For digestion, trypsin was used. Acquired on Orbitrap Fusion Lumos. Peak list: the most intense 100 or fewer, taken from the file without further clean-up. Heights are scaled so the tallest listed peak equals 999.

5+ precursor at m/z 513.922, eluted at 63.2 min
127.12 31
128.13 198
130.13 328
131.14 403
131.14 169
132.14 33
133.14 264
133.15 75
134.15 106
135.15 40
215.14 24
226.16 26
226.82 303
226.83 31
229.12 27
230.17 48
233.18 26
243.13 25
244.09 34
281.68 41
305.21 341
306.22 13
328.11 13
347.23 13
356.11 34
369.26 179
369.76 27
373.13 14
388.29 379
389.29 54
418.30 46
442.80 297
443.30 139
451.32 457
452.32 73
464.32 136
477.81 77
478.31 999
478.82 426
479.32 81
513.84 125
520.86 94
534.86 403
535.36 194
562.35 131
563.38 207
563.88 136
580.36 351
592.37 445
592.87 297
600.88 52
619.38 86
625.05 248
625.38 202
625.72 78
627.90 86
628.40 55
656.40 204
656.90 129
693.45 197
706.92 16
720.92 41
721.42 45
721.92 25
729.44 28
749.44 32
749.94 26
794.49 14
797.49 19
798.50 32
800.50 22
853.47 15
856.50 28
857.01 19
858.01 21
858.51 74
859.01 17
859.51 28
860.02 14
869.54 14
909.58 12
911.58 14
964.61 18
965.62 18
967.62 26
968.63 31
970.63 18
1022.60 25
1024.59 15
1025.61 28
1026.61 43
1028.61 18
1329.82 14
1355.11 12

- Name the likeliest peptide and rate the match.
  [+304.2071]-K[+304.2071]FAIDQEK[+304.2071]LEK[+304.2071]
Reliability: very high, 99%
Other possibilities: none found

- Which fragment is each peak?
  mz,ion
127.12,reporter
128.13,reporter
130.13,reporter
131.14,reporter
131.14,reporter
132.14,reporter
133.14,reporter
133.15,reporter
134.15,reporter
135.15,reporter
215.14,internal LE-CO
226.16,y(1)^2
229.12,internal ID
243.13,internal LE
244.09,internal DQ
281.68,y(2)-H2O^2
305.21,intact tag
306.22,intact tag 13C
347.23,y(3)^2
369.26,b(1)^2
369.76,b(1)^2 13C
373.13,internal DQE
442.80,b(2)^2
443.30,b(2)^2 13C
451.32,y(1)
452.32,y(1) 13C
478.31,b(3)^2
478.82,b(3)^2 13C
479.32,b(3)^2 13C2
534.86,b(4)^2
535.36,b(4)^2 13C
562.35,y(2)-H2O
563.38,y(4)^2
563.88,y(4)^2 13C
580.36,y(2)
592.37,b(5)^2
592.87,b(5)^2 13C
625.05,b(8)^3
625.38,b(8)^3 13C
625.72,b(8)^3 13C2
627.90,y(5)^2
628.40,y(5)^2 13C
656.40,b(6)^2
656.90,b(6)^2 13C
693.45,y(3)
720.92,b(7)^2
721.42,b(7)^2 13C
721.92,b(7)^2 13C2
749.44,y(7)^2
749.94,y(7)^2 13C

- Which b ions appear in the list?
  b1, b2, b3, b4, b5, b6, b7 and b8.

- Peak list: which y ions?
  y1, y2, y3, y4, y5 and y7.